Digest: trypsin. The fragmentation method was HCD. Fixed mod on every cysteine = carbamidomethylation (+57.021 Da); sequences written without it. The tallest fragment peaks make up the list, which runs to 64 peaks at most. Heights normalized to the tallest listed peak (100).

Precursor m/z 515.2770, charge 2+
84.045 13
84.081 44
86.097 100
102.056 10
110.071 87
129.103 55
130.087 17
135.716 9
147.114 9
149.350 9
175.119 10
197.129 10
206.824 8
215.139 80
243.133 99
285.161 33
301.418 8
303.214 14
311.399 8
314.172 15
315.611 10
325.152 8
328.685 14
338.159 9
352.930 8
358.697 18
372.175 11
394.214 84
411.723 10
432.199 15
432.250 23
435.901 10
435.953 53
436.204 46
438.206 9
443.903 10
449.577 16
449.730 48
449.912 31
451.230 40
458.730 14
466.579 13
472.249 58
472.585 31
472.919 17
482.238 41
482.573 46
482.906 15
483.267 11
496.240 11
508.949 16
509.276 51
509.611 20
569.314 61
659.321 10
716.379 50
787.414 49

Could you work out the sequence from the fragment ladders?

Precursor neutral mass is 1028.539 Da (m/z 515.2770, charge state 2+).

y ions, from the C-terminus, starting at water plus a proton (19.018):
y1 147.114: +128.096 = K
y2 303.214: +156.100 = R
y3 432.250: +129.036 = E
y4 569.314: +137.064 = H
y5 716.379: +147.065 = F
y6 787.414: +71.035 = A
Final y -> MH+: 242.13 = a gap that may be E + L/I, or K + N (this step gives no order)

b series read N-terminus first; origin at a proton (1.007):
b2 243.133: +242.126 = a gap that may be E + L/I, or K + N (this step gives no order)
b3 314.172: +71.039 = A

From these steps alone: [gap 242.126]AFHERK.

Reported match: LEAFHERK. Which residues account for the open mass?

Gap 242.126 -> LE (242.127)
Its calculated mass is 1028.540 Da, and the precursor gives 1028.539.

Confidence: 99%
Peak assignments:
84.045 → immonium E-H2O
84.081 → immonium K-NH3
86.097 → immonium L/I
102.056 → immonium E
110.071 → immonium H
129.103 → y1-H2O
130.087 → y1-NH3
147.114 → y1
215.139 → a2
243.133 → b2
285.161 → y4^2
303.214 → y2
314.172 → b3
358.697 → y5^2
394.214 → y6^2
432.250 → y3
449.730 → y7-H2O^2
458.730 → y7^2
569.314 → y4
716.379 → y5
787.414 → y6